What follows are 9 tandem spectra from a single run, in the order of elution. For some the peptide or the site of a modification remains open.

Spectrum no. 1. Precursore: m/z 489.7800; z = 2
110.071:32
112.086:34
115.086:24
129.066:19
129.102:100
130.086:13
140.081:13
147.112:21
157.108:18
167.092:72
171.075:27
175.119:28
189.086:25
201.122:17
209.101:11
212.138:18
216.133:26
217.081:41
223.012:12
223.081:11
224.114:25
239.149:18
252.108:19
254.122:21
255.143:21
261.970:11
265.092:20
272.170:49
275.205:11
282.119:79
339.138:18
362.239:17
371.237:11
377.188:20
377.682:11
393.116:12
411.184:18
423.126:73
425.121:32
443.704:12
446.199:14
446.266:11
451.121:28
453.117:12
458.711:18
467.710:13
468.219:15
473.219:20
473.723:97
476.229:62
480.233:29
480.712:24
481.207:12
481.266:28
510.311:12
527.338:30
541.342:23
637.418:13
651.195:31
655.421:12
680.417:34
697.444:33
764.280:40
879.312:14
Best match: SH[Carbamidomethyl]GLVRPR
ID confidence: 65%
Lower-ranked matches: [Carbamidomethyl]-SHGLVRPR 5%
The peaks do not settle the modification site.
Observed mass: 977.545 Da
Assignments (top candidate):
110.071:32 [Imm-H]
112.086:34 [Imm-R-17]
115.086:24 [unassigned]
129.066:19 [unassigned]
129.102:100 [unassigned]
130.086:13 [unassigned]
140.081:13 [unassigned]
147.112:21 [unassigned]
157.108:18 [y1-18]
167.092:72 [unassigned]
171.075:27 [unassigned]
175.119:28 [y1]
189.086:25 [unassigned]
201.122:17 [unassigned]
209.101:11 [unassigned]
212.138:18 [unassigned]
216.133:26 [unassigned]
217.081:41 [unassigned]
223.012:12 [unassigned]
223.081:11 [unassigned]
224.114:25 [unassigned]
239.149:18 [unassigned]
252.108:19 [unassigned]
254.122:21 [a2]
255.143:21 [y2-17]
261.970:11 [unassigned]
265.092:20 [unassigned]
272.170:49 [y2]
275.205:11 [unassigned]
282.119:79 [b2]
339.138:18 [b3]
362.239:17 [unassigned]
371.237:11 [unassigned]
377.188:20 [unassigned]
377.682:11 [unassigned]
393.116:12 [unassigned]
411.184:18 [unassigned]
423.126:73 [unassigned]
425.121:32 [unassigned]
443.704:12 [unassigned]
446.199:14 [unassigned]
446.266:11 [y7^2+]
451.121:28 [unassigned]
453.117:12 [unassigned]
458.711:18 [unassigned]
467.710:13 [unassigned]
468.219:15 [unassigned]
473.219:20 [unassigned]
473.723:97 [unassigned]
476.229:62 [unassigned]
480.233:29 [unassigned]
480.712:24 [unassigned]
481.207:12 [unassigned]
481.266:28 [p-17^2+]
510.311:12 [y4-17]
527.338:30 [y4]
541.342:23 [unassigned]
637.418:13 [unassigned]
651.195:31 [unassigned]
655.421:12 [unassigned]
680.417:34 [y6-17]
697.444:33 [y6]
764.280:40 [unassigned]
879.312:14 [unassigned]

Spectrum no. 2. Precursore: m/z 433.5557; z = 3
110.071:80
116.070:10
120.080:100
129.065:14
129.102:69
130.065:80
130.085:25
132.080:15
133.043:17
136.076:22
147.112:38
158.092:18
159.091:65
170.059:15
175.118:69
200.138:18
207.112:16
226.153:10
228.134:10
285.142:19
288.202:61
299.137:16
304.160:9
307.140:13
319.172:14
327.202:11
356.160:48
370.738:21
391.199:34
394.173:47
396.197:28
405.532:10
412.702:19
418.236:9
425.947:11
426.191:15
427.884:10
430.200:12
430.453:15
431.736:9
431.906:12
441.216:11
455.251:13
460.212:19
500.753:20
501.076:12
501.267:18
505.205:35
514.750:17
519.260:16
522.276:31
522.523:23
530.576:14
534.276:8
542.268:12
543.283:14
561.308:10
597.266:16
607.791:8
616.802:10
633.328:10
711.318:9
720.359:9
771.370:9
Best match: WNKVSEHVGSR
ID confidence: 60%
Observed mass: 1297.645 Da
Assignments:
110.071:80 [Imm-H]
116.070:10 [unassigned]
120.080:100 [unassigned]
129.065:14 [unassigned]
129.102:69 [unassigned]
130.065:80 [unassigned]
130.085:25 [unassigned]
132.080:15 [unassigned]
133.043:17 [unassigned]
136.076:22 [unassigned]
147.112:38 [unassigned]
158.092:18 [y1-17]
159.091:65 [Imm-W]
170.059:15 [unassigned]
175.118:69 [y1]
200.138:18 [unassigned]
207.112:16 [unassigned]
226.153:10 [unassigned]
228.134:10 [unassigned]
285.142:19 [unassigned]
288.202:61 [unassigned]
299.137:16 [unassigned]
304.160:9 [unassigned]
307.140:13 [unassigned]
319.172:14 [y3]
327.202:11 [unassigned]
356.160:48 [unassigned]
370.738:21 [unassigned]
391.199:34 [unassigned]
394.173:47 [unassigned]
396.197:28 [unassigned]
405.532:10 [unassigned]
412.702:19 [unassigned]
418.236:9 [y4]
425.947:11 [unassigned]
426.191:15 [unassigned]
427.884:10 [p-17^3+]
430.200:12 [unassigned]
430.453:15 [unassigned]
431.736:9 [unassigned]
431.906:12 [unassigned]
441.216:11 [b7^2+]
455.251:13 [unassigned]
460.212:19 [unassigned]
500.753:20 [unassigned]
501.076:12 [unassigned]
501.267:18 [unassigned]
505.205:35 [unassigned]
514.750:17 [unassigned]
519.260:16 [b9^2+]
522.276:31 [unassigned]
522.523:23 [unassigned]
530.576:14 [unassigned]
534.276:8 [unassigned]
542.268:12 [unassigned]
543.283:14 [unassigned]
561.308:10 [unassigned]
597.266:16 [unassigned]
607.791:8 [unassigned]
616.802:10 [unassigned]
633.328:10 [unassigned]
711.318:9 [unassigned]
720.359:9 [unassigned]
771.370:9 [y7]

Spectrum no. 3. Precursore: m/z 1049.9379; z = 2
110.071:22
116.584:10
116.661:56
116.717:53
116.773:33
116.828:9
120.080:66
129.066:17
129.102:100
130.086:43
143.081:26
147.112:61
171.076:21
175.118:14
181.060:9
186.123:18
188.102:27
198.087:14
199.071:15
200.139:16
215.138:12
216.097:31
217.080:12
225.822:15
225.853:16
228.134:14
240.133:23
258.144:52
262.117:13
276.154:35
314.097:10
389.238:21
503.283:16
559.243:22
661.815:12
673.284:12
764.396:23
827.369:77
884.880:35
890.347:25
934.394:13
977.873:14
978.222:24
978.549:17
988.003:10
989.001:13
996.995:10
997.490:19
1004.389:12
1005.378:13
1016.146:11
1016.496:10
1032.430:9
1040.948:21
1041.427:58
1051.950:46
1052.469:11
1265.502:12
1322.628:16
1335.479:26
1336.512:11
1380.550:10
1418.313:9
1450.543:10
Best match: NTDN[Deamidated]SEDSRAEDNFNLEK
ID confidence: 95%
Modifications: deamidation on N4
Monoisotopic mass: 2097.8723 Da
Observed mass: 2097.861 Da
Order taken from the database: N1-T2, S5-D7, S8-D12, N13-F14
Assignments:
110.071:22 [unassigned]
116.584:10 [unassigned]
116.661:56 [unassigned]
116.717:53 [unassigned]
116.773:33 [unassigned]
116.828:9 [unassigned]
120.080:66 [Imm-F]
129.066:17 [unassigned]
129.102:100 [y1-18]
130.086:43 [y1-17]
143.081:26 [unassigned]
147.112:61 [y1]
171.076:21 [unassigned]
175.118:14 [unassigned]
181.060:9 [unassigned]
186.123:18 [unassigned]
188.102:27 [a2]
198.087:14 [b2-18]
199.071:15 [b2-17]
200.139:16 [internal-NL-28]
215.138:12 [unassigned]
216.097:31 [b2]
217.080:12 [internal-TD]
225.822:15 [unassigned]
225.853:16 [unassigned]
228.134:14 [internal-NL]
240.133:23 [unassigned]
258.144:52 [y2-18]
262.117:13 [internal-NF]
276.154:35 [y2]
314.097:10 [b3-17]
389.238:21 [y3]
503.283:16 [y4]
559.243:22 [unassigned]
661.815:12 [y11^2+]
673.284:12 [unassigned]
764.396:23 [y6]
827.369:77 [y14^2+]
884.880:35 [y15^2+]
890.347:25 [unassigned]
934.394:13 [unassigned]
977.873:14 [unassigned]
978.222:24 [unassigned]
978.549:17 [unassigned]
988.003:10 [unassigned]
989.001:13 [unassigned]
996.995:10 [unassigned]
997.490:19 [unassigned]
1004.389:12 [unassigned]
1005.378:13 [unassigned]
1016.146:11 [unassigned]
1016.496:10 [unassigned]
1032.430:9 [unassigned]
1040.948:21 [unassigned]
1041.427:58 [p-17^2+]
1051.950:46 [unassigned]
1052.469:11 [unassigned]
1265.502:12 [unassigned]
1322.628:16 [y11]
1335.479:26 [b12]
1336.512:11 [unassigned]
1380.550:10 [unassigned]
1418.313:9 [unassigned]
1450.543:10 [unassigned]

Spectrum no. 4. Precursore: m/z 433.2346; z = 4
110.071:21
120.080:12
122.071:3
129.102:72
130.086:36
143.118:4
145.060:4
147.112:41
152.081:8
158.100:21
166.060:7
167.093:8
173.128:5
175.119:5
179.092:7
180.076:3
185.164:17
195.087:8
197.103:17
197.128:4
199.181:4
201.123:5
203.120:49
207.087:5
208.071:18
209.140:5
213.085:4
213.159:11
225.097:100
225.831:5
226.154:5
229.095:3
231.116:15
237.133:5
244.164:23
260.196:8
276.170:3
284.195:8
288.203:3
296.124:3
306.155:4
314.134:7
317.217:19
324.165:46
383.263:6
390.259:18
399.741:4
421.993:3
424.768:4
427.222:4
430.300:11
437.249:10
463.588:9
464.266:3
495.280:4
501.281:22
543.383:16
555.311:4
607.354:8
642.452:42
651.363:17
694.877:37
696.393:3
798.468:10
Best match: none found
Observed mass: 1728.909 Da

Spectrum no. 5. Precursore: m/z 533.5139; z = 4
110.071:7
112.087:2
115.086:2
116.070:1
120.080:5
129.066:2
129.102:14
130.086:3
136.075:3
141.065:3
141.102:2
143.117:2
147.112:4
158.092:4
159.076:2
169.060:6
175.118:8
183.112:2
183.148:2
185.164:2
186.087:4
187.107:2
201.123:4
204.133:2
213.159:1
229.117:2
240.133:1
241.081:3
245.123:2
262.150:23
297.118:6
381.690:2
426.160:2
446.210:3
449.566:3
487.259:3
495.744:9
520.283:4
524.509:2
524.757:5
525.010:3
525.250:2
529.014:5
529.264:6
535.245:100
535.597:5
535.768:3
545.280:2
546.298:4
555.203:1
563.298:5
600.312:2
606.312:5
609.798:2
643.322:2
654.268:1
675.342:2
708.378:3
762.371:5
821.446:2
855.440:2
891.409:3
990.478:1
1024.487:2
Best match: EGQEEVLKEVVESEGE[Carbamidomethyl]RK
ID confidence: 70%
Observed mass: 2130.026 Da
Assignments:
110.071:7 [unassigned]
112.087:2 [Imm-R-17]
115.086:2 [unassigned]
116.070:1 [unassigned]
120.080:5 [unassigned]
129.066:2 [unassigned]
129.102:14 [y1-18]
130.086:3 [y1-17]
136.075:3 [unassigned]
141.065:3 [unassigned]
141.102:2 [unassigned]
143.117:2 [unassigned]
147.112:4 [y1]
158.092:4 [unassigned]
159.076:2 [a2]
169.060:6 [b2-18]
175.118:8 [unassigned]
183.112:2 [unassigned]
183.148:2 [unassigned]
185.164:2 [unassigned]
186.087:4 [unassigned]
187.107:2 [unassigned]
201.123:4 [unassigned]
204.133:2 [unassigned]
213.159:1 [unassigned]
229.117:2 [unassigned]
240.133:1 [unassigned]
241.081:3 [unassigned]
245.123:2 [unassigned]
262.150:23 [unassigned]
297.118:6 [b3-18]
381.690:2 [y6^2+]
426.160:2 [b4-18]
446.210:3 [y7^2+]
449.566:3 [y11^3+]
487.259:3 [y12^3+]
495.744:9 [y8^2+]
520.283:4 [y13^3+]
524.509:2 [unassigned]
524.757:5 [unassigned]
525.010:3 [unassigned]
525.250:2 [unassigned]
529.014:5 [p-18^4+]
529.264:6 [p-17^4+]
535.245:100 [unassigned]
535.597:5 [unassigned]
535.768:3 [unassigned]
545.280:2 [y9^2+]
546.298:4 [y4]
555.203:1 [b5-18]
563.298:5 [y14^3+]
600.312:2 [unassigned]
606.312:5 [y15^3+]
609.798:2 [y10^2+]
643.322:2 [unassigned]
654.268:1 [b6-18]
675.342:2 [y5]
708.378:3 [unassigned]
762.371:5 [y6]
821.446:2 [unassigned]
855.440:2 [unassigned]
891.409:3 [y7]
990.478:1 [y8]
1024.487:2 [b9-18]

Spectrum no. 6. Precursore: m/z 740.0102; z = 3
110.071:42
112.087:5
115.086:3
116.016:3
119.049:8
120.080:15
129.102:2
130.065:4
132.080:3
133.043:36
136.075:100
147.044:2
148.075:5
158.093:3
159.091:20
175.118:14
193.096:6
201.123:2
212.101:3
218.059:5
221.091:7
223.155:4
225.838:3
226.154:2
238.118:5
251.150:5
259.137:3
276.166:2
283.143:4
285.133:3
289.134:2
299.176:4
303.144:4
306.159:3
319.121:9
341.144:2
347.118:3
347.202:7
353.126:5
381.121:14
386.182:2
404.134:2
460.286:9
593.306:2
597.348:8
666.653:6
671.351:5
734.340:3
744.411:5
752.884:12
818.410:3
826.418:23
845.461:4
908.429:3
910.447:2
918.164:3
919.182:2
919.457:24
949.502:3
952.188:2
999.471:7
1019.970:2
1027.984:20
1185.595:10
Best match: YGC[Carbamidomethyl]WFYRPNETFHLATR
ID confidence: 99%
Modifications: carbamidomethylation on C3
Monoisotopic mass: 2217.0214 Da
Observed mass: 2217.009 Da
Order taken from the database: P8-E10
Assignments:
110.071:42 [Imm-H]
112.087:5 [Imm-R-17]
115.086:3 [unassigned]
116.016:3 [unassigned]
119.049:8 [unassigned]
120.080:15 [Imm-F]
129.102:2 [unassigned]
130.065:4 [unassigned]
132.080:3 [unassigned]
133.043:36 [Imm-C(cam)]
136.075:100 [Imm-Y]
147.044:2 [unassigned]
148.075:5 [unassigned]
158.093:3 [y1-17]
159.091:20 [Imm-W]
175.118:14 [y1]
193.096:6 [a2]
201.123:2 [unassigned]
212.101:3 [internal-PN]
218.059:5 [internal-GC[Carbamidomethyl]]
221.091:7 [b2]
223.155:4 [internal-HL-28]
225.838:3 [unassigned]
226.154:2 [unassigned]
238.118:5 [unassigned]
251.150:5 [internal-HL]
259.137:3 [y2-17]
276.166:2 [y2]
283.143:4 [unassigned]
285.133:3 [internal-FH]
289.134:2 [unassigned]
299.176:4 [y5^2+]
303.144:4 [unassigned]
306.159:3 [unassigned]
319.121:9 [internal-C[Carbamidomethyl]W-28]
341.144:2 [internal-PNE]
347.118:3 [internal-C[Carbamidomethyl]W]
347.202:7 [y3]
353.126:5 [a3]
381.121:14 [b3]
386.182:2 [internal-TFH]
404.134:2 [internal-GC[Carbamidomethyl]W]
460.286:9 [y4]
593.306:2 [y10^2+]
597.348:8 [y5]
666.653:6 [y15^3+]
671.351:5 [y11^2+]
734.340:3 [p-17^3+]
744.411:5 [y6]
752.884:12 [y12^2+]
818.410:3 [unassigned]
826.418:23 [y13^2+]
845.461:4 [y7]
908.429:3 [unassigned]
910.447:2 [y14-18^2+]
918.164:3 [unassigned]
919.182:2 [unassigned]
919.457:24 [y14^2+]
949.502:3 [unassigned]
952.188:2 [unassigned]
999.471:7 [y15^2+]
1019.970:2 [unassigned]
1027.984:20 [y16^2+]
1185.595:10 [y10]

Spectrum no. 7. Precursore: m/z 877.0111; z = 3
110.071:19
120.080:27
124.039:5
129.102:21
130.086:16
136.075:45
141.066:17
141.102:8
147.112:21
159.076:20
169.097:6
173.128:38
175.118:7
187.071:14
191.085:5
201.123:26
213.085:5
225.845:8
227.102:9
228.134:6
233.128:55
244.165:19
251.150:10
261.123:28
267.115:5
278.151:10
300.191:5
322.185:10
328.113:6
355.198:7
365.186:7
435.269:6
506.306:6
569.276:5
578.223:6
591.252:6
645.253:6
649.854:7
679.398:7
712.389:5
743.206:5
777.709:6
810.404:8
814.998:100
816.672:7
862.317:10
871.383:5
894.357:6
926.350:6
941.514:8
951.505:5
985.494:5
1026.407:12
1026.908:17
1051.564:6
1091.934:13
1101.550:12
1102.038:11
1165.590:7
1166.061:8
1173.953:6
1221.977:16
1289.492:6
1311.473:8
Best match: GEPYMSIQPAEDPDDYDDGFSMK and a sodium ion in place of a proton (+21.982 Da), position not fixed by the fragments
ID confidence: 40%
Observed mass: 2628.011 Da
Assignments:
110.071:19 [unassigned]
120.080:27 [Imm-F]
124.039:5 [unassigned]
129.102:21 [y1-18]
130.086:16 [y1-17]
136.075:45 [Imm-Y]
141.066:17 [unassigned]
141.102:8 [unassigned]
147.112:21 [y1]
159.076:20 [a2]
169.097:6 [unassigned]
173.128:38 [unassigned]
175.118:7 [unassigned]
187.071:14 [b2]
191.085:5 [unassigned]
201.123:26 [unassigned]
213.085:5 [unassigned]
225.845:8 [unassigned]
227.102:9 [unassigned]
228.134:6 [unassigned]
233.128:55 [unassigned]
244.165:19 [unassigned]
251.150:10 [unassigned]
261.123:28 [y2-17]
267.115:5 [unassigned]
278.151:10 [y2]
300.191:5 [unassigned]
322.185:10 [unassigned]
328.113:6 [internal-DPD]
355.198:7 [unassigned]
365.186:7 [y3]
435.269:6 [unassigned]
506.306:6 [unassigned]
569.276:5 [y5]
578.223:6 [b5]
591.252:6 [unassigned]
645.253:6 [unassigned]
649.854:7 [unassigned]
679.398:7 [unassigned]
712.389:5 [unassigned]
743.206:5 [internal-PDDYDD[Cation:Na]]
777.709:6 [unassigned]
810.404:8 [unassigned]
814.998:100 [y21^3+]
816.672:7 [unassigned]
862.317:10 [y15^2+]
871.383:5 [unassigned]
894.357:6 [unassigned]
926.350:6 [y16^2+]
941.514:8 [unassigned]
951.505:5 [unassigned]
985.494:5 [unassigned]
1026.407:12 [y18^2+]
1026.908:17 [y18^2+ iso1]
1051.564:6 [unassigned]
1091.934:13 [y19^2+]
1101.550:12 [unassigned]
1102.038:11 [unassigned]
1165.590:7 [unassigned]
1166.061:8 [unassigned]
1173.953:6 [unassigned]
1221.977:16 [y21^2+]
1289.492:6 [unassigned]
1311.473:8 [y11]

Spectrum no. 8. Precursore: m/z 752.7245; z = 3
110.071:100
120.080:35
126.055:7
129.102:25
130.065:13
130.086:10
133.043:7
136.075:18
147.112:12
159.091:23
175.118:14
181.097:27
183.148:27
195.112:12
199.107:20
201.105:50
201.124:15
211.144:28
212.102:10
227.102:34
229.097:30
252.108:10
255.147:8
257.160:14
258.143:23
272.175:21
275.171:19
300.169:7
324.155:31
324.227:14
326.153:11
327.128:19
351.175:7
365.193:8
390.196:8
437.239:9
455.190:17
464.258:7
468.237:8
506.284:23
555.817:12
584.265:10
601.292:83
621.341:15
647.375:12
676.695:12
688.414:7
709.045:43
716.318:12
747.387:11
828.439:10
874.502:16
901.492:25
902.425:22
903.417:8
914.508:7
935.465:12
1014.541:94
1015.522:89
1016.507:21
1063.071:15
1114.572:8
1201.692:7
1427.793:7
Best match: MPPEPIIINHVISVDPNDQK
ID confidence: 99%
Modifications: none
Monoisotopic mass: 2255.1620 Da
Observed mass: 2255.152 Da
Order taken from the database: P5-H10, S13-V14, P16-N17
Assignments:
110.071:100 [Imm-H]
120.080:35 [unassigned]
126.055:7 [unassigned]
129.102:25 [y1-18]
130.065:13 [unassigned]
130.086:10 [y1-17]
133.043:7 [unassigned]
136.075:18 [unassigned]
147.112:12 [y1]
159.091:23 [unassigned]
175.118:14 [unassigned]
181.097:27 [unassigned]
183.148:27 [internal-PI-28]
195.112:12 [internal-PP]
199.107:20 [internal-PE-28]
201.105:50 [a2]
201.124:15 [internal-IS]
211.144:28 [internal-PI]
212.102:10 [internal-PN]
227.102:34 [internal-PE]
229.097:30 [b2]
252.108:10 [internal-NH]
255.147:8 [unassigned]
257.160:14 [y2-18]
258.143:23 [y2-17]
272.175:21 [unassigned]
275.171:19 [y2]
300.169:7 [unassigned]
324.155:31 [internal-PPE]
324.227:14 [internal-PII]
326.153:11 [b3]
327.128:19 [internal-DPN]
351.175:7 [internal-NHV]
365.193:8 [internal-INH]
390.196:8 [y3]
437.239:9 [internal-PEPI]
455.190:17 [b4]
464.258:7 [internal-INHV]
468.237:8 [unassigned]
506.284:23 [unassigned]
555.817:12 [unassigned]
584.265:10 [y5-17]
601.292:83 [y5]
621.341:15 [b11^2+]
647.375:12 [internal-PPEPII]
676.695:12 [y18^3+]
688.414:7 [internal-PIIINH]
709.045:43 [y19^3+]
716.318:12 [y6]
747.387:11 [unassigned]
828.439:10 [b15^2+]
874.502:16 [unassigned]
901.492:25 [y16^2+]
902.425:22 [y8]
903.417:8 [unassigned]
914.508:7 [unassigned]
935.465:12 [unassigned]
1014.541:94 [y18^2+]
1015.522:89 [unassigned]
1016.507:21 [unassigned]
1063.071:15 [y19^2+]
1114.572:8 [y10]
1201.692:7 [unassigned]
1427.793:7 [unassigned]

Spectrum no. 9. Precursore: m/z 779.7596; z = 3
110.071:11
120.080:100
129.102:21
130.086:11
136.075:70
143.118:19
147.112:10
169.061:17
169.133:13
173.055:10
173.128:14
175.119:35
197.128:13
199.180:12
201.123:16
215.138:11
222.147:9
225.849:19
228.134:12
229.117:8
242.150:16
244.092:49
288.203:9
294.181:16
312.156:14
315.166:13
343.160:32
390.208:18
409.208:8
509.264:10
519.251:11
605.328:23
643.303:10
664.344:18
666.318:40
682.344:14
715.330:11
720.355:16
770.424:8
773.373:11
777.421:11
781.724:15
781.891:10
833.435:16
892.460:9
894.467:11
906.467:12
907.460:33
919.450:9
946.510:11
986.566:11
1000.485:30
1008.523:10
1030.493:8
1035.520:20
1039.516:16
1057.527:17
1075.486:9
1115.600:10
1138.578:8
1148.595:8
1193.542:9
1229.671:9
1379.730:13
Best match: QLGLDTLGNIAAE[Dehydrated]LLLDPVDFK
ID confidence: 25%
Lower-ranked matches: QLGLD[Dehydrated]TLGNIAAELLLDPVDFK 5%
The peaks do not settle the modification site.
Observed mass: 2336.257 Da
Assignments (top candidate):
110.071:11 [unassigned]
120.080:100 [Imm-F]
129.102:21 [y1-18]
130.086:11 [y1-17]
136.075:70 [unassigned]
143.118:19 [unassigned]
147.112:10 [y1]
169.061:17 [unassigned]
169.133:13 [unassigned]
173.055:10 [unassigned]
173.128:14 [unassigned]
175.119:35 [unassigned]
197.128:13 [unassigned]
199.180:12 [unassigned]
201.123:16 [unassigned]
215.138:11 [unassigned]
222.147:9 [unassigned]
225.849:19 [unassigned]
228.134:12 [unassigned]
229.117:8 [unassigned]
242.150:16 [b2]
244.092:49 [unassigned]
288.203:9 [unassigned]
294.181:16 [y2]
312.156:14 [internal-DPV]
315.166:13 [unassigned]
343.160:32 [unassigned]
390.208:18 [unassigned]
409.208:8 [y3]
509.264:10 [unassigned]
519.251:11 [unassigned]
605.328:23 [y5]
643.303:10 [unassigned]
664.344:18 [unassigned]
666.318:40 [unassigned]
682.344:14 [unassigned]
715.330:11 [unassigned]
720.355:16 [y6]
770.424:8 [y14^2+]
773.373:11 [unassigned]
777.421:11 [unassigned]
781.724:15 [unassigned]
781.891:10 [unassigned]
833.435:16 [y7]
892.460:9 [unassigned]
894.467:11 [b9-18]
906.467:12 [unassigned]
907.460:33 [unassigned]
919.450:9 [unassigned]
946.510:11 [unassigned]
986.566:11 [unassigned]
1000.485:30 [unassigned]
1008.523:10 [unassigned]
1030.493:8 [unassigned]
1035.520:20 [unassigned]
1039.516:16 [unassigned]
1057.527:17 [unassigned]
1075.486:9 [unassigned]
1115.600:10 [unassigned]
1138.578:8 [unassigned]
1148.595:8 [unassigned]
1193.542:9 [unassigned]
1229.671:9 [unassigned]
1379.730:13 [unassigned]

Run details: The biological source of the sample is Homo sapiens. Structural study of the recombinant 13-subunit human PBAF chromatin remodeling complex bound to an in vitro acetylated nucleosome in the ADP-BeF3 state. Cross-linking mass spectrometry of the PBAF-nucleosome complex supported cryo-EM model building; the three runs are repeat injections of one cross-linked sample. The sample: strain: Expi293F; material: purified recombinant PBAF complex bound to acetylated nucleosome; treatment: DSS cross-linking with ADP-BeF3. Digestion of the proteins employed trypsin. Instrument: Q Exactive; fragmentation: HCD.